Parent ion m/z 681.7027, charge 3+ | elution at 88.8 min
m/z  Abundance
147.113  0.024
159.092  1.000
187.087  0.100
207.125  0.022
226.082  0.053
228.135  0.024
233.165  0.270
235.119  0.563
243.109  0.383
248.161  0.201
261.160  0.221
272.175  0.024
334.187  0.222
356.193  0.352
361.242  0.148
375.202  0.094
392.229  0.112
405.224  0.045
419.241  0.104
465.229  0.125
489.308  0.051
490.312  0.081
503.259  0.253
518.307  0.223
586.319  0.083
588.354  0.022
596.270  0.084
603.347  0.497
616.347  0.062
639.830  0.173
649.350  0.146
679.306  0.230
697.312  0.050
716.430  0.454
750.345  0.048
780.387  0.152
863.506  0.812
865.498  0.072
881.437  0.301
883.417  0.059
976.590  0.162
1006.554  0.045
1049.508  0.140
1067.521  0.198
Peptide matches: {"IAPHVMMTWIFLNQITK": "near certain, 99%"}
Molecular formula: C96H151N23O22S2
Calculated mass: 2042.0845 Da
Mass error: +0.8 ppm
Matched intensity: 88%
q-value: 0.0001
Measured neutral mass: 2042.086 Da
Order not fixed by the main ion series: I1-H4
Peak assignments: 147.113 = y1+, 159.092 = immonium W, 207.125 = internal PH-CO, 228.135 = internal LN, 233.165 = internal IF-CO, 235.119 = internal PH, 243.109 = internal NQ, 248.161 = y2+, 261.160 = internal IF, 334.187 = internal PHV, 356.193 = internal LNQ, 361.242 = y3+, 375.202 = internal FLN, 405.224 = internal APHV, 419.241 = b4+, 465.229 = internal PHVM, 489.308 = y4+, 490.312 = a5+, 503.259 = internal FLNQ, 518.307 = b5+, 586.319 = y5-NH3+, 596.270 = internal PHVMM, 603.347 = y5+, 649.350 = b6+, 697.312 = internal PHVMMT, 716.430 = y6+, 780.387 = b7+, 863.506 = y7+, 881.437 = b8+, 976.590 = y8+, 1049.508 = b9-H2O+, 1067.521 = b9+

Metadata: Source organism: Arabidopsis thaliana. Recorded for this sample: strain: Col-0; material: roots; treatment: naphthyl acetic acid; dose: 5 µM; time: 3 days after treatment (17 days growth); medium: 0.3x Murashige and Skoog, 1% sucrose, liquid; extract: anti-GFP co-immunoprecipitation of crosslinked microsomes. Proteolysis was carried out with trypsin. Acquired on Q Exactive.